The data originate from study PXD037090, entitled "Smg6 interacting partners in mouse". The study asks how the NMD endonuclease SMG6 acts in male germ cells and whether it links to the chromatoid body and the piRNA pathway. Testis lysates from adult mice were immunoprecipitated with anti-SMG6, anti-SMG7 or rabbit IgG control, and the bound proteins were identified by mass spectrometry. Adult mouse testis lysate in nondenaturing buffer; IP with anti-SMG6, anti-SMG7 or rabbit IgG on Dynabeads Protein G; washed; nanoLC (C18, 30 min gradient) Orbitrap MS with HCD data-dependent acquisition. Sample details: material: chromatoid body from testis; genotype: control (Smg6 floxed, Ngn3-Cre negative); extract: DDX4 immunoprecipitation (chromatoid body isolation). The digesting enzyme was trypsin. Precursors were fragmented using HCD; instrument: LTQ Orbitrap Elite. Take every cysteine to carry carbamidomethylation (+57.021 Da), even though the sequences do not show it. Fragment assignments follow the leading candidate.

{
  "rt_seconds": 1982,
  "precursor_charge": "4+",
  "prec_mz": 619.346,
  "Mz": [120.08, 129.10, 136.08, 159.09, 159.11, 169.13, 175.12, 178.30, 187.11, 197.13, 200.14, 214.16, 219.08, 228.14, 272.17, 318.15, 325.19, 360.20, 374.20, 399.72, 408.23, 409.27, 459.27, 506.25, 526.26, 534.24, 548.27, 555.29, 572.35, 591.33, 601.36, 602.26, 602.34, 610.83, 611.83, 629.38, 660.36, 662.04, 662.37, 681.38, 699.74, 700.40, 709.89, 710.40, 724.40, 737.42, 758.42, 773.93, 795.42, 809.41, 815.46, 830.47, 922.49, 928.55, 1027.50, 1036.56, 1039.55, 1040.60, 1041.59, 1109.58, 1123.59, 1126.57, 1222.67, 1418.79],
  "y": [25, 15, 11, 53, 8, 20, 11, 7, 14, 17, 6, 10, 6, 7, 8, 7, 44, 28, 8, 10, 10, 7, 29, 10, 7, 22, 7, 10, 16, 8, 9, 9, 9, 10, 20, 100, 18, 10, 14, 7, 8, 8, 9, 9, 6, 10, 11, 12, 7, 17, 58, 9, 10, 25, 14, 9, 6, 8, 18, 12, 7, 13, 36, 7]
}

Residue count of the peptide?
A total of 22 residues.

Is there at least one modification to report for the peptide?
No reportable modification.

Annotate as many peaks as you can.
y1 +R at 175.12 | y3 +GQ at 360.20 | y4 +V at 459.27 | y5 +L at 572.35 | y6 +G at 629.38 | y7 +W at 815.46 | y7(2+) at 408.23 | y8 +L at 928.55 | y18(3+) at 681.38 | b2 +VS at 187.11 | b5 +FVD at 548.27 | b10 at 1109.58 | b10(2+) at 555.29 | b11 +I at 1222.67 | b11(2+) at 611.83 | b12(2+) +P at 660.36 | b13 +V at 1418.79 | b13(2+) at 709.89 | b14(2+) +Q at 773.93 | b15(2+) +L at 830.47 | y7-17(2+) at 399.72 | a2 at 159.11 | internal PV-28 at 169.13 | internal PV at 197.13 | internal VQ-28 at 200.14 | internal VQ at 228.14 | internal PVQ at 325.19 | Imm-F at 120.08 | Imm-W at 159.09 | b13(2+) isotope at 710.40

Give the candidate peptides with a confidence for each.
VSFVDVHPEVIPVQLWGLVGQR
Assignment confidence: 0.99

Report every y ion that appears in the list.
y1, y3, y4, y5, y6, y7, y8 and y18.